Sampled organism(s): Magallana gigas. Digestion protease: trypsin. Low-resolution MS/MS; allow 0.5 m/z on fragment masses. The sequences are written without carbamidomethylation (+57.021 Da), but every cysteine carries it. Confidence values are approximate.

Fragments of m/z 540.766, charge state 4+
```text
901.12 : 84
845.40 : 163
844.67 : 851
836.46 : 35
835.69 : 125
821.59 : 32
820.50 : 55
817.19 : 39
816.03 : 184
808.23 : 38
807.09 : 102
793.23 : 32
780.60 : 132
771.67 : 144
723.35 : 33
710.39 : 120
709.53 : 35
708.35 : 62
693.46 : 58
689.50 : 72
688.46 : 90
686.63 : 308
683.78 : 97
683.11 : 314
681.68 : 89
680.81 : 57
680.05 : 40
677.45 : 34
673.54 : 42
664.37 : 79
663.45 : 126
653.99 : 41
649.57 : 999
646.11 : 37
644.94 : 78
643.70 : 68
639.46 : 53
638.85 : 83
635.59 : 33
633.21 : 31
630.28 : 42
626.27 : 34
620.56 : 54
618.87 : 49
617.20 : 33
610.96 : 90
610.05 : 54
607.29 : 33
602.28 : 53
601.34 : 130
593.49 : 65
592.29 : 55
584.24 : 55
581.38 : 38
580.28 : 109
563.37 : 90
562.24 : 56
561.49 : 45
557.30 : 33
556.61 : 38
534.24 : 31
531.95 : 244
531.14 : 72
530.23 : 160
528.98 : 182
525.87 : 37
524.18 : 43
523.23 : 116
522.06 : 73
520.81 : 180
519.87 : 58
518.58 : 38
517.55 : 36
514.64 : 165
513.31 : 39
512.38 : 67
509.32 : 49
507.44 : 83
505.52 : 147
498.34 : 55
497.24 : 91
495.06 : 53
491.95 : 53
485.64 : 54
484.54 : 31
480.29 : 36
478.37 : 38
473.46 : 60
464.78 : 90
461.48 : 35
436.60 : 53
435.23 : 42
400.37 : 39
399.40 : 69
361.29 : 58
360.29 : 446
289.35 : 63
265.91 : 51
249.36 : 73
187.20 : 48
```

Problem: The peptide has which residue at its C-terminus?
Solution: The residue is arginine (R).

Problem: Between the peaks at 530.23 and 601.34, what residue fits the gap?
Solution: The match is alanine (A): gap 71.11, residue mass 71.04.

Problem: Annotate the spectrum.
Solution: [(360.29, "y3"), (473.46, "y4"), (530.23, "y5"), (601.34, "y6"), (688.46, "y7"), (649.57, "y18^3"), (683.11, "y19^3"), (663.45, "b12^2"), (780.60, "b14^2"), (520.81, "b14^3"), (816.03, "b15^2"), (844.67, "b16^2"), (901.12, "b17^2"), (771.67, "b14-H2O^2"), (807.09, "b15-H2O^2"), (845.40, "a8"), (835.69, "b16-H2O^2 or y8"), (361.29, "y3 iso1"), (531.14, "y5 iso1"), (602.28, "y6 iso1")]

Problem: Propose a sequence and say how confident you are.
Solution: LTGFHETSSIHDFSAGIANR
Confidence: 0.99
Next best: none

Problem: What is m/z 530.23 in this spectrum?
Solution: The annotation at m/z 530.23 is y5, which stands for the last 5 residues (GIANR), charge 1+.

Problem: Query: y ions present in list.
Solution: y3, y4, y5, y6, y7, y18 and y19.